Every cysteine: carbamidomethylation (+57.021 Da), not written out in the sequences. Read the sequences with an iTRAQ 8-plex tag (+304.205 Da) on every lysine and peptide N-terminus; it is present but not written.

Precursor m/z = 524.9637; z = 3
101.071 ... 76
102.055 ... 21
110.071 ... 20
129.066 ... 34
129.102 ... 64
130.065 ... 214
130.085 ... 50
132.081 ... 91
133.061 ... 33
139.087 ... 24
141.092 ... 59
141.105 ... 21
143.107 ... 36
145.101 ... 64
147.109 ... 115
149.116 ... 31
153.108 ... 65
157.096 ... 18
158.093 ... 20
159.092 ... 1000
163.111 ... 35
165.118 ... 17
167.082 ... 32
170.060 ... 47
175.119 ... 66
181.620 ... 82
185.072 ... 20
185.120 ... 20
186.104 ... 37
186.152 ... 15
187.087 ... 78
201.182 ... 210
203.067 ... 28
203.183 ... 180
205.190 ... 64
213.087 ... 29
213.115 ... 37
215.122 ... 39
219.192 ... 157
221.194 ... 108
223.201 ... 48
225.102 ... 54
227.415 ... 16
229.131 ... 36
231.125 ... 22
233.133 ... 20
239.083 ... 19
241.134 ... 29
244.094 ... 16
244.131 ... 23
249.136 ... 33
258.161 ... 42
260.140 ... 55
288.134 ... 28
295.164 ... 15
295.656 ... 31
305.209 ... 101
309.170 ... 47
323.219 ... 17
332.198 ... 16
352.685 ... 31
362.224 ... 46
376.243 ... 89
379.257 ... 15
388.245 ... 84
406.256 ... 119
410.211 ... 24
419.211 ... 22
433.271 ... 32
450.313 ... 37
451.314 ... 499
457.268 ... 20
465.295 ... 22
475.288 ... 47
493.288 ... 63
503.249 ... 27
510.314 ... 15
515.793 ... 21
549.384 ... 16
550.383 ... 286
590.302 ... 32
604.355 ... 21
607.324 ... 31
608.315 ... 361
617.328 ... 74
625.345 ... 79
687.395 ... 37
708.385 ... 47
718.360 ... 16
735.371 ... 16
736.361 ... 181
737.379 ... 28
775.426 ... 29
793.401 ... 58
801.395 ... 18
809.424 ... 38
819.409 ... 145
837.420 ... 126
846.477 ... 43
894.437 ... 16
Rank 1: TSDQTWVK
How sure: high, 98%
Mods: only the fixed ones
Mass error: -4.8 ppm
Matched intensity: 42%
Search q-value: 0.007
Residues the ladder does not order: Q4-T5
Fragment matches:
ion	m/z
imm. Q	101.071
imm. W	159.092
tag ion	305.209
b1	406.256
y1	451.314
a2	465.295
b2	493.288
y2	550.383
b3-H2O	590.302
b3	608.315
b4-H2O	718.360
a5	809.424
b5-H2O	819.409
b5	837.420

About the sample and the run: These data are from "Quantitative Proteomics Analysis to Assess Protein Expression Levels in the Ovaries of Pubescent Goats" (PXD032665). Sample origin: Capra hircus. Conditions of this sample: strain: Anhui white goat; material: ovary; itraq mix: prepubertal and pubertal ovaries. The protease used was trypsin. Spectrometer: Q Exactive HF.